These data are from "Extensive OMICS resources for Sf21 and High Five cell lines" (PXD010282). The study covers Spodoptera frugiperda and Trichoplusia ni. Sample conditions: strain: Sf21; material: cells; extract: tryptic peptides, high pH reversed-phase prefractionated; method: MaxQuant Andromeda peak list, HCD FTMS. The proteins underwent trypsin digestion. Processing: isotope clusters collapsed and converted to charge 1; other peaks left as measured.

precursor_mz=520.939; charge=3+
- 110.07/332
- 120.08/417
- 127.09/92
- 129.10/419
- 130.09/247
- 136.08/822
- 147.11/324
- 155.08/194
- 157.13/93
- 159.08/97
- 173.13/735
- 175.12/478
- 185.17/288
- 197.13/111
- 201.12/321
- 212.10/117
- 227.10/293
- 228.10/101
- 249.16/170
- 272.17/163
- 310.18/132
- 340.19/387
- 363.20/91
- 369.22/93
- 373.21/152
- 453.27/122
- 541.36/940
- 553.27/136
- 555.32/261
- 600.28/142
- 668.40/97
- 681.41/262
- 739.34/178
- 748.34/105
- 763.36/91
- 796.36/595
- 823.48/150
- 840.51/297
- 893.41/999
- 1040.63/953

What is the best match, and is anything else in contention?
{"KSPEIIPGGEW(+3.99)TSR": "90%"}

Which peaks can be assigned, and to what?
y1 = 175.12, PGG internal = 212.10, PEI internal = 340.19, y3 = 363.20, PEII internal = 453.27, y4 = 553.27, b5 = 555.32, b6 = 668.40, y6 = 739.34, y7 = 796.36, y8 = 893.41